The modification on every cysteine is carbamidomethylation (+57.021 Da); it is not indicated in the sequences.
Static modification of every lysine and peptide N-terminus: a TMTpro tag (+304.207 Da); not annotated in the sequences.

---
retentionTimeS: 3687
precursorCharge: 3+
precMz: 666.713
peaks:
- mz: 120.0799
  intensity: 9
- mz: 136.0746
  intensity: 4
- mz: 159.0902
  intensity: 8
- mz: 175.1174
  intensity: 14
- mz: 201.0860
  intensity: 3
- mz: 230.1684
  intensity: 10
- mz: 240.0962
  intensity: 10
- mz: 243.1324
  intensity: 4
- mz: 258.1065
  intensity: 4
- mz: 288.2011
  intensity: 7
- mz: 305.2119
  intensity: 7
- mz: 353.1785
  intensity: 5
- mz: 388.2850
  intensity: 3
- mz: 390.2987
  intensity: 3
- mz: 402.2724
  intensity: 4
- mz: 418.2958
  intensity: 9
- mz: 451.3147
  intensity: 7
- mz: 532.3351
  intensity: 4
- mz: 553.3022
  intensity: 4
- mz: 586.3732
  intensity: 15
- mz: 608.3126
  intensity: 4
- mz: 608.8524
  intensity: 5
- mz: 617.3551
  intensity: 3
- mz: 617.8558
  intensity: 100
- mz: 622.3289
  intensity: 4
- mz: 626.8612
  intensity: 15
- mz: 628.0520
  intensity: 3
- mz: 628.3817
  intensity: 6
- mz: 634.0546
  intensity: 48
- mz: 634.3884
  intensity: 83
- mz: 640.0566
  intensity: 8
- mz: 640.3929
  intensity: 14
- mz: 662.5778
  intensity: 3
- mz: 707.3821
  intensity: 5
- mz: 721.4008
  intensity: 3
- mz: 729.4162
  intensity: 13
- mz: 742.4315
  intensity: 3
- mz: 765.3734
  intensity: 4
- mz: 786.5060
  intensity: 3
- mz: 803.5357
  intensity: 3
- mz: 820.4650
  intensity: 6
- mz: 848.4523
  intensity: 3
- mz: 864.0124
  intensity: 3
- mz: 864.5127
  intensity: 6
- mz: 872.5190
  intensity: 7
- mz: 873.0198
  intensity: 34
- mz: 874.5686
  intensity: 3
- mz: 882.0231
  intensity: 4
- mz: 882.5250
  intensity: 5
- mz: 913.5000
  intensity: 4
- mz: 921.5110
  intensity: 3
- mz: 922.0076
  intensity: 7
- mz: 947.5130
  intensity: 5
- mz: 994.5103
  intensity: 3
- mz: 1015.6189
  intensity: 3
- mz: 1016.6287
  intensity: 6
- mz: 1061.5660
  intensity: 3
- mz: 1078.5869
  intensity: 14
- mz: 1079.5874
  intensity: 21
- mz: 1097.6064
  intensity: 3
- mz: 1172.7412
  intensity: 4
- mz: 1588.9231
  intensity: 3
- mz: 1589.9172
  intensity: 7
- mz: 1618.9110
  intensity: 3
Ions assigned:
175.1174	y1
305.2119	cleaved tag
390.2987	a1
402.2724	y4++
418.2958	b1
532.3351	b2
586.3732	y8++
634.0546	precursor-H3PO4+++
634.3884	precursor-H3PO4+++ 13C
729.4162	b4-H3PO4
786.5060	y4-NH3
803.5357	y4
874.5686	y5
913.5000	b6-H3PO4
1097.6064	b8-H3PO4
Best candidate: LNQS[+79.9663]PSLAPVKR
Probability correct: 99%
Chemical formula: C73[13C]14H151N20[15N]4O26P; Protein match: Activity-dependent neuroprotector homeobox protein (ADNP, Q9H2P0)

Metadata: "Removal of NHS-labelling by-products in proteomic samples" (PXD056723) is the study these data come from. Species in the dataset: Homo sapiens and Bos taurus. The sample: strain: Expi293; material: cell line tryptic peptides; treatment: pooled quench conditions; extract: phosphopeptide enriched (Zr IMAC); pooled channels: Tris, hydroxylamine, methylamine quench. Digestion of the proteins employed trypsin. Which instrument and fragmentation? Orbitrap Ascend and HCD.